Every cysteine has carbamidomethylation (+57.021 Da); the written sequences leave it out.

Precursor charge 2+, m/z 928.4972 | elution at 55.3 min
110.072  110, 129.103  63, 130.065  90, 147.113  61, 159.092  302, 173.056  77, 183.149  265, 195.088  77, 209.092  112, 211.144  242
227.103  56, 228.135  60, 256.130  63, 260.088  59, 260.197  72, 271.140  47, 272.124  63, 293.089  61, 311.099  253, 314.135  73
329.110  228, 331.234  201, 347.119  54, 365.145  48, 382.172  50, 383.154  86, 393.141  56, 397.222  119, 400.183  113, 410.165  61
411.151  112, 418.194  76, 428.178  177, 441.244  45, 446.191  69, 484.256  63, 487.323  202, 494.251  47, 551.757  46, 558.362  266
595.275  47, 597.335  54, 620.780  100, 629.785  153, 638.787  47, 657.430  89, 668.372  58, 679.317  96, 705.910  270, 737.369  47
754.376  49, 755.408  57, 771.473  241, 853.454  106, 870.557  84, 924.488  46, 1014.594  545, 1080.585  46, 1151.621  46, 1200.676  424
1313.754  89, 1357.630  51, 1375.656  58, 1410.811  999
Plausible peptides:
1) GDSSVPLWSGVNVAGVALK	99%
Modifications: none | Elemental formula: C83H134N22O26 | Calculated monoisotopic mass: 1854.9840 Da | Precursor error: -2.2 ppm | Organism: Homo sapiens | Order not shown by the fragments: G1-D2, S9-V11, G15-V16
Fragment ions: [(147.113, "y1"), (260.197, "y2"), (331.234, "y3"), (487.323, "y5"), (558.362, "y6"), (657.430, "y7"), (771.473, "y8"), (1014.594, "y11"), (1200.676, "y12"), (1313.754, "y13"), (1410.811, "y14"), (705.910, "y14++"), (173.056, "b2"), (260.088, "b3"), (347.119, "b4"), (446.191, "b5"), (129.103, "y1-H2O"), (329.110, "b4-H2O"), (428.178, "b5-H2O"), (418.194, "a5"), (183.149, "internal-PL-CO"), (211.144, "internal-PL"), (228.135, "internal-VAG"), (271.140, "internal-GVN"), (397.222, "internal-PLW"), (484.256, "internal-PLWS"), (159.092, "immonium W")]

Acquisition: The sample comes from Homo sapiens. Fragmented by HCD.